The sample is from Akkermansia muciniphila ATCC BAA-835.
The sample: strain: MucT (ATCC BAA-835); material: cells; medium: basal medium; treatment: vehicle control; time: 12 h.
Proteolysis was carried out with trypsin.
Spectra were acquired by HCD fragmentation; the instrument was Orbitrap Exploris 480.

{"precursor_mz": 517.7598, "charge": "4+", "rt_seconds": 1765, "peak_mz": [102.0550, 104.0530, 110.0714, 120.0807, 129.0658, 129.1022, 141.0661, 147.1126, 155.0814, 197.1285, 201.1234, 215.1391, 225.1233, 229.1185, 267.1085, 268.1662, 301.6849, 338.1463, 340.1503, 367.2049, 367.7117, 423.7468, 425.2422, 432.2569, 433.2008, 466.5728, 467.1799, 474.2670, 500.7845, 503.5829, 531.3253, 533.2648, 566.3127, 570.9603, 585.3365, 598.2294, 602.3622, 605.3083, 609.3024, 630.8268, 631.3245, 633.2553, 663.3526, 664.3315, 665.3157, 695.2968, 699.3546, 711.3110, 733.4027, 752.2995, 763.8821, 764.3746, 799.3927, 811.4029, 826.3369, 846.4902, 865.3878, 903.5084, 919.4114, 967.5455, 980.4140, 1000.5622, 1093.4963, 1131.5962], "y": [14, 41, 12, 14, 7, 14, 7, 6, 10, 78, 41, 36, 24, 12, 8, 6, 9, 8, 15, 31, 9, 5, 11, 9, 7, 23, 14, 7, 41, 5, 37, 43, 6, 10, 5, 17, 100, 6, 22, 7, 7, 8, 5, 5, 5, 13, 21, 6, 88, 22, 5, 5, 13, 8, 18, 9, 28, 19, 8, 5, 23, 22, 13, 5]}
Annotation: 147.1126 (y1 +K) | 432.2569 (y3 +RE) | 531.3253 (y4 +V) | 602.3622 (y5 +A) | 301.6849 (y5 2+) | 733.4027 (y6 +M) | 367.2049 (y6 2+) | 846.4902 (y7 +L) | 423.7468 (y7 2+) | 903.5084 (y8 +G) | 1000.5622 (y9 +P) | 500.7845 (y9 2+) | 1131.5962 (y10 +M) | 630.8268 (y11 2+ +E) | 699.3546 (y12 2+ +H) | 466.5728 (y12 3+) | 763.8821 (y13 2+ +E) | 799.3927 (y14 2+ +A) | 533.2648 (y14 3+) | 570.9603 (y15 3+ +I) | 609.3024 (y16 3+ +D) | 129.1022 (y1-H2O) | 585.3365 (y5-NH3) | 225.1233 (b2-H2O) | 340.1503 (b3-H2O) | 919.4114 (b8-H2O) | 102.0550 (a1) | 215.1391 (a2) | 155.0814 (internal-PG) | 201.1234 (internal-LD-CO) | 229.1185 (internal-LD) | 267.1085 (internal-EH) | 268.1662 (internal-PGL) | 338.1463 (internal-AEH) | 104.0530 (imm(M)) | 110.0714 (imm(H)) | 631.3245 (y11 2+ M+1)
Candidate: ELDIAEHEMPGLMAVREK
Conf.: 99%
Mods: none; Molecular formula: C88H146N24O29S2; Explained intensity: 69%; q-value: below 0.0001; Protein match: Adenosylhomocysteinase (ahcY, B2UR10); Taxon: Akkermansia muciniphila; Precursor neutral mass: 2067.010 Da; Residues the ladder does not order: E1-L2, R16-E17